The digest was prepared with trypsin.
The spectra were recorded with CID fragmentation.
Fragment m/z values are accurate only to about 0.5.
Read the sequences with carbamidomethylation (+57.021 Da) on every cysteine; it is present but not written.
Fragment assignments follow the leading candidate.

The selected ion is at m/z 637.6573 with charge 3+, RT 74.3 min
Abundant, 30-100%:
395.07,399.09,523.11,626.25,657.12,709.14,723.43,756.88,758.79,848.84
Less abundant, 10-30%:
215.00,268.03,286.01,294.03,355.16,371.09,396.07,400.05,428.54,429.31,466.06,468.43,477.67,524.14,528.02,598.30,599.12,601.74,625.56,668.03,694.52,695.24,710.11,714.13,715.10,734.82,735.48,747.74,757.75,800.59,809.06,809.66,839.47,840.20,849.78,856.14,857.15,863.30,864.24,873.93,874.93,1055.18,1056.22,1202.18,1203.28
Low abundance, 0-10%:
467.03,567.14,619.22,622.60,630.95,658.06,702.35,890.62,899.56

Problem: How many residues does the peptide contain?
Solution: Residues: 17.

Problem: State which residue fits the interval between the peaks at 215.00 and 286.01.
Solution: The interval measures 71.01 and matches alanine (A), residue mass 71.04.

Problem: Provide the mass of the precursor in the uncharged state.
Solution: The value is 1909.950 Da, the product of (m/z − 1.00728) and 3.

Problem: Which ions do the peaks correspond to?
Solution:
y2: 294.03
y3: 395.07
y4: 466.06
y5: 523.11
y6: 709.14
y6^2: 355.16
y7: 856.14
y7^2: 428.54
y10^2: 622.60
y13^2: 756.88
y15^2: 848.84
y16^2: 899.56
b2: 215.00
b3: 286.01
b6: 567.14
b10^2: 528.02
b11^2: 601.74
b13^2: 723.43
b14^2: 758.79
b3-18: 268.03
b13-18^2: 714.13
b16-18^2: 873.93
a4: 371.09
b4 or b8^2: 399.09
y3 M+1: 396.07
y4 M+1: 467.03
y5 M+1: 524.14
y6 M+1: 710.11
y7 M+1: 857.15

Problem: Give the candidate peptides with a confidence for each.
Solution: ITAIPATEEEFWGATFK
Conf.: 99%

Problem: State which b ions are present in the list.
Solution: b2, b3, b6, b10, b11, b13 and b14.

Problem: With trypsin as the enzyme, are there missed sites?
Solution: None.

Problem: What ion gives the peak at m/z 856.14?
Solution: The ion at m/z 856.14 is y7, corresponding to the last 7 residues (FWGATFK), charge 1+.